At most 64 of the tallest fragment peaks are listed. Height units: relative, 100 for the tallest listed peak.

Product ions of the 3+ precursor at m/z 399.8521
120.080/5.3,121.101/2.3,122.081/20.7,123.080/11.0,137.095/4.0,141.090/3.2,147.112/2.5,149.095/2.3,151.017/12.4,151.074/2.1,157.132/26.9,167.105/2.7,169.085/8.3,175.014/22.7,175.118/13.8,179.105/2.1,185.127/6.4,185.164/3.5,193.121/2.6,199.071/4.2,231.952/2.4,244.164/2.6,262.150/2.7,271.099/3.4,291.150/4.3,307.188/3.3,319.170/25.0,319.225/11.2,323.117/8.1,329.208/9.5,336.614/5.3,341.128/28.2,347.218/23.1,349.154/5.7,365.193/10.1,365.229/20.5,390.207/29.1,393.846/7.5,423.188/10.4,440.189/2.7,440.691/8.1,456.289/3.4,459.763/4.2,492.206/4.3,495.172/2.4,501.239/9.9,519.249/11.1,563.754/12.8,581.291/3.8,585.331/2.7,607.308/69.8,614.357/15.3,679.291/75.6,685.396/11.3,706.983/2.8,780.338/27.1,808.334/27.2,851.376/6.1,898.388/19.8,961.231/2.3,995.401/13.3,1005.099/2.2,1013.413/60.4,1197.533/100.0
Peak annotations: 175.118 y1 +R, 262.150 y2 +S, 319.170 y3 +G, 390.207 y4 +A, 519.249 y5 +E, 336.614 y6++ +D[+37.9469], 898.388 y8 +LI, 1013.413 y9 +D, 563.754 y10++ +I, 185.127 b2 +AI, 679.291 b6, 808.334 b7 +E, 501.239 y5-H2O, 440.691 y8-H2O++, 995.401 y9-H2O, 157.132 a2, 780.338 a7, 393.846 precursor-H2O+++, 1197.533 precursor, 495.172 DLID[+37.9469] internal
Potential peptides: {"AIDLIDEAGSR with a calcium ion in place of two protons (+37.947 Da) (unlocalised)": "90%"}
Measured neutral mass: 1196.534 Da

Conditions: Sample organism: Arabidopsis thaliana. Recorded for this sample: strain: Col-0; extract: anti-YFP co-immunoprecipitate. Protease: trypsin. MS/MS acquired on Q Exactive. These are deconvoluted peaks, so an ion of higher charge, the precursor included, can appear at its 1+ m/z.